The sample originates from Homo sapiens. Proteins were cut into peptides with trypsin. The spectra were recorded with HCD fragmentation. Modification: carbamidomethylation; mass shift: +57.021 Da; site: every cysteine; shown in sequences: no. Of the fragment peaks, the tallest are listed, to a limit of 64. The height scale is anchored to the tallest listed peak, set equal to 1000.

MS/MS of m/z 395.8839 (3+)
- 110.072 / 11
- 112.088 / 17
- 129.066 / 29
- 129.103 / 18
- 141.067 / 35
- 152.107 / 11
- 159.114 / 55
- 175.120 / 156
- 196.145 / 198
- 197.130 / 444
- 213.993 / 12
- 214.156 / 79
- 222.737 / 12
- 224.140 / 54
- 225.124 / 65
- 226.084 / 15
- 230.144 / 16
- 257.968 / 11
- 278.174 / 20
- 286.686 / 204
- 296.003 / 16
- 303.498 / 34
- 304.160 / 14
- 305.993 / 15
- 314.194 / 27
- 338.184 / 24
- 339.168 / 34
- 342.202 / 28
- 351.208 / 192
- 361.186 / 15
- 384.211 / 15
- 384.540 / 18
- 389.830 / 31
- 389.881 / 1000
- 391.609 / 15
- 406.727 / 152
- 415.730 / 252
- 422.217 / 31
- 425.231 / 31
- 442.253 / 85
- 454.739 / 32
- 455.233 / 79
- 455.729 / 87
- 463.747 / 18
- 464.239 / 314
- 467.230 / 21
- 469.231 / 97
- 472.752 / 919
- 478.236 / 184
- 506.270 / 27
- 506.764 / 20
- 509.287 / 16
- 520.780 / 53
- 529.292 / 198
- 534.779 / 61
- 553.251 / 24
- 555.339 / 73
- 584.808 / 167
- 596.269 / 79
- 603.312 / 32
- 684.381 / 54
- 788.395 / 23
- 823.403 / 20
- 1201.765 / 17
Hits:
1. QLNEELQRR, probability 99%
Chemical formula: C48H84N18O17
Cleavages seen: 7 of 8
Protein match: 1-phosphatidylinositol 3-phosphate 5-kinase (PIKFYVE, Q9Y2I7)
Order taken from the database: Q7-R8
Peak labels:
- y1+, 175.120
- y3++, 230.144
- y4++, 286.686
- y5++, 351.208
- y6++, 415.730
- y7++, 472.752
- y8++, 529.292
- b8++, 506.270
- y2-NH3+, 314.194
- y3-NH3+, 442.253
- y4-NH3+, 555.339
- y4-NH3++, 278.174
- y5-NH3+, 684.381
- y5-H2O++, 342.202
- y6-H2O++, 406.727
- y7-H2O++, 463.747
- y7-NH3++, 464.239
- y8-NH3++, 520.780
- b2-H2O+, 224.140
- b2-NH3+, 225.124
- b3-H2O+, 338.184
- b3-NH3+, 339.168
- b4-H2O+, 467.230
- b5-H2O+, 596.269
- a2+, 214.156
- parent-H2O+++, 389.881
- Imm-R-NH3, 112.088